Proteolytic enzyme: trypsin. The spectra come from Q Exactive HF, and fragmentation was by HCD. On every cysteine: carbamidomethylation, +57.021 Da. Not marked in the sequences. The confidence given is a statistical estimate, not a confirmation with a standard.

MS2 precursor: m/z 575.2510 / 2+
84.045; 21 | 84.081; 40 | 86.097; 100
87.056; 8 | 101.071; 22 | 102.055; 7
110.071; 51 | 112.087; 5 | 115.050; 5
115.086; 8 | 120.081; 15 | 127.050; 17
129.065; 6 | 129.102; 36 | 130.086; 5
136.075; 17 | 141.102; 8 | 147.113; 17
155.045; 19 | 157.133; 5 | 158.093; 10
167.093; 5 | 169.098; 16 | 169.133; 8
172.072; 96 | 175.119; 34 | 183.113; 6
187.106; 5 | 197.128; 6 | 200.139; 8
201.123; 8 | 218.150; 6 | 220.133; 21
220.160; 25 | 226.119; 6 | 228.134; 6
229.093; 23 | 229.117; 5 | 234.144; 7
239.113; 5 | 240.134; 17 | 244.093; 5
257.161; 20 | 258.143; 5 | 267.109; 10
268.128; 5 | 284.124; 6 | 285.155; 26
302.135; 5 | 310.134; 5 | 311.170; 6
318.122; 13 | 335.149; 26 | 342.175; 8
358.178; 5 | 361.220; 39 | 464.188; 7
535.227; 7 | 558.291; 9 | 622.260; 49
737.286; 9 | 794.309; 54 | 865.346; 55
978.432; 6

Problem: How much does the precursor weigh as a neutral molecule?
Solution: Taking the proton mass 1.00728 off the m/z and then multiplying by 2 gives 1148.487 Da.

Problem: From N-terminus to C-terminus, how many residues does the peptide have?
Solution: 11 amino acid residues.

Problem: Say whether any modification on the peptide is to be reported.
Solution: No reportable modification.

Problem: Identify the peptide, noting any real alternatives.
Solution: GNIAGDSAECR, 0.99

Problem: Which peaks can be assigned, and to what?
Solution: 175.119: y_1; 335.149: y_2; 464.188: y_3; 535.227: y_4; 622.260: y_5; 737.286: y_6; 794.309: y_7; 865.346: y_8; 978.432: y_9; 172.072: b_2; 285.155: b_3; 158.093: y_1-NH3; 318.122: y_2-NH3; 155.045: b_2-NH3; 268.128: b_3-NH3; 257.161: a_3; 101.071: internal AG-CO; 129.065: internal AG; 200.139: internal NI-CO; 228.134: internal NI; 244.093: internal AGD; 84.045: Imm-E-H2O; 86.097: Imm-L/I; 87.056: Imm-N; 102.055: Imm-E; 112.087: Imm-R-NH3

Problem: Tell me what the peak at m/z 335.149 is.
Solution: For m/z 335.149, the assignment is y_2: the last 2 residues (CR), charge 1+.

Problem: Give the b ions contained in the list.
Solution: b2 and b3.

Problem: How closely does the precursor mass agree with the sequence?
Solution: Referenced to the computed m/z of 575.2513, the error is -0.5 ppm.